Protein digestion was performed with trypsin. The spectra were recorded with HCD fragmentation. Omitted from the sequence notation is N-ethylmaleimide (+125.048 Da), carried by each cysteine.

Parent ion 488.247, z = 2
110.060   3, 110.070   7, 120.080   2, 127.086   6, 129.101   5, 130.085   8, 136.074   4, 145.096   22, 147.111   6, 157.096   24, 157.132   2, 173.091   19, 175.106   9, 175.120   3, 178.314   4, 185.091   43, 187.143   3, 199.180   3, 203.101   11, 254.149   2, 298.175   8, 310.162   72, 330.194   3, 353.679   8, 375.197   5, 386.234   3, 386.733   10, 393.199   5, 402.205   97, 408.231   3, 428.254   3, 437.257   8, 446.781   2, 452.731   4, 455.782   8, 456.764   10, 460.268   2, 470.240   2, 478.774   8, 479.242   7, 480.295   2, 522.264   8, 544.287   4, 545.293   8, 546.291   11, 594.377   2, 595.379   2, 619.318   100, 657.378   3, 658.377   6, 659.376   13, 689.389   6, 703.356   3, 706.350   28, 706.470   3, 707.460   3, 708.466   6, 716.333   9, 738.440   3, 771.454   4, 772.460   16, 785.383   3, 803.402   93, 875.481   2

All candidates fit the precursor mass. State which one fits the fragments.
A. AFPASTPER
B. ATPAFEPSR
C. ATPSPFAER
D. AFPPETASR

Answer: C
Matching the b and y ions to the spectrum gives 2 for A, 7 for B, 11 for C and 2 for D.

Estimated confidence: 99%
Peak annotations: y(5) (619.318); y(7)^2+ (402.205); y(7) (803.402); y(5)^2+ (310.162); int(PS) (185.091); y(6) (706.350); int(PS-28) (157.096); a(2) (145.096); b(2) (173.091); y(6)^2+ (353.679); y(4) (522.264); prec-18^2+ (479.242); y(3) (375.197); y(7)-18^2+ (393.199); y(8)^2+ (452.731); y(1) (175.120); imm. F (120.080)